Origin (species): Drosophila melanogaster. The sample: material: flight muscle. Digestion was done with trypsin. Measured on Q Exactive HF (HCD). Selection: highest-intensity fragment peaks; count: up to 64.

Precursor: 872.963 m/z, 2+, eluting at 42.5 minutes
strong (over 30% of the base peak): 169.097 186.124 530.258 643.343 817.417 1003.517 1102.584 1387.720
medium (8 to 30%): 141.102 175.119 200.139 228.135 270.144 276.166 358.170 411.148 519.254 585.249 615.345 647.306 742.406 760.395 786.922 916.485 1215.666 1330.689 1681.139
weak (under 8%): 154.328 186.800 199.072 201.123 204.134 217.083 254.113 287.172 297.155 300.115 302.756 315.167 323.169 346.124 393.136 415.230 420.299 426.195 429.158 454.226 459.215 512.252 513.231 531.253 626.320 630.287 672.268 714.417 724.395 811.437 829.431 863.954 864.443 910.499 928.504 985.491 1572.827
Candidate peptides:
1. ATK(cam)GDIVSVGLQGGETR 0.90
Mods: carbamidomethylation on K3; Calculated monoisotopic mass: 1743.9115 Da; Bond coverage: 13 of 16; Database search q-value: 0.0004; Measured neutral mass: 1743.911 Da; Order not shown by the fragments: A1-T2, G13-E15
Ions assigned: 1003.517 = y10, 1387.720 = y14, 1102.584 = y11, 817.417 = y8, 530.258 = b5, 643.343 = b6, 1215.666 = y12, 916.485 = y9, 786.922 = y15(2+), 519.254 = y5, 276.166 = y2, 1330.689 = y13, 742.406 = b7, 647.306 = y6, 615.345 = a6, 760.395 = y7, 358.170 = int K(cam)GD, 175.119 = y1, 626.320 = b6-NH3, 910.499 = b9-H2O, 863.954 = p-H2O(2+), 415.230 = b4, 513.231 = b5-NH3, 829.431 = b8, 1572.827 = y15, 928.504 = b9, 714.417 = a7, 985.491 = y10-H2O, 512.252 = b5-H2O, 811.437 = b8-H2O, 724.395 = b7-H2O, 287.172 = int TK(cam), 864.443 = p-NH3(2+), 630.287 = y6-NH3